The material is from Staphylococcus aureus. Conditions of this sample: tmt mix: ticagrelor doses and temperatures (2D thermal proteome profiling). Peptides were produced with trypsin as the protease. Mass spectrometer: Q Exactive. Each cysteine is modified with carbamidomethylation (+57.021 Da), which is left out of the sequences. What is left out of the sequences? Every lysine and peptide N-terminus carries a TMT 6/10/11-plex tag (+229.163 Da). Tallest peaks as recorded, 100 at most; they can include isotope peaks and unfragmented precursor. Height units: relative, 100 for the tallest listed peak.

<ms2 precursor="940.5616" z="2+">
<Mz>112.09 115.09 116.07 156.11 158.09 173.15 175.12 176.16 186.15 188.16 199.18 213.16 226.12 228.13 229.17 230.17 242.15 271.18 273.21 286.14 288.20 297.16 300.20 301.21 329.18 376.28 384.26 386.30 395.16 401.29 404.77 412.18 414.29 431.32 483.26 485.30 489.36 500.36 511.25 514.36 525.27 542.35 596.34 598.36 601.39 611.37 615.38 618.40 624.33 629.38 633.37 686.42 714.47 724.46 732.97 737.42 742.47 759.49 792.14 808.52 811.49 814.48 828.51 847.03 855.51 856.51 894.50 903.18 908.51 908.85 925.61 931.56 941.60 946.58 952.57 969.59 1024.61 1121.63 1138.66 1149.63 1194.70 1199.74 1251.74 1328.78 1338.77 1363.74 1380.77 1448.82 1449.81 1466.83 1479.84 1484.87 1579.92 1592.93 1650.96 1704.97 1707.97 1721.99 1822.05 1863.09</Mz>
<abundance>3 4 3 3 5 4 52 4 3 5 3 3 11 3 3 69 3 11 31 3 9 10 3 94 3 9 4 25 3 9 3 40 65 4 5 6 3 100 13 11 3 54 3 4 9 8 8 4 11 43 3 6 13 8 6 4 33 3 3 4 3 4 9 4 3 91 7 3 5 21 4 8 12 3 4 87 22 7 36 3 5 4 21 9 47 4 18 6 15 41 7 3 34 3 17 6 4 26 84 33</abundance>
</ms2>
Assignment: AIQSLNLPQADVIIR, probability 0.99
Modified residues: only the fixed ones
Molecular formula: C81[13C]4H147N22[15N]O24
Explained intensity: 79%
Bonds covered: 14 of 14
Neutral mass: 1879.109 Da
Stretches of unproven order: none
What each peak is:
112.09 → immonium R-NH3
158.09 → y1-NH3+
175.12 → y1+
213.16 → int(VI)
226.12 → int(PQ)
228.13 → int(LN)
230.17 → intact tag
242.15 → int(IQ)
271.18 → y2-NH3+
273.21 → a1+
286.14 → int(ADV)
288.20 → y2+
297.16 → int(PQA)
301.21 → b1+
329.18 → int(IQS)
384.26 → y3-NH3+
386.30 → a2+
401.29 → y3+
412.18 → int(PQAD)
414.29 → b2+
500.36 → y4+
511.25 → int(PQADV)
514.36 → a3+
542.35 → b3+
598.36 → y5-NH3+
601.39 → a4+
611.37 → b4-H2O+
615.38 → y5+
624.33 → int(PQADVI)
629.38 → b4+
686.42 → y6+
714.47 → a5+
724.46 → b5-H2O+
742.47 → b5+
814.48 → y7+
828.51 → a6+
856.51 → b6+
894.50 → y8-NH3+
931.56 → precursor-H2O++
941.60 → a7+
952.57 → b7-NH3+
969.59 → b7+
1024.61 → y9+
1121.63 → y10-NH3+
1138.66 → y10+
1194.70 → b9+
1251.74 → y11+
1338.77 → y12+
1363.74 → b11-NH3+
1380.77 → b11+
1448.82 → y13-H2O+
1449.81 → y13-NH3+
1466.83 → y13+
1479.84 → b12+
1579.92 → y14+
1592.93 → b13+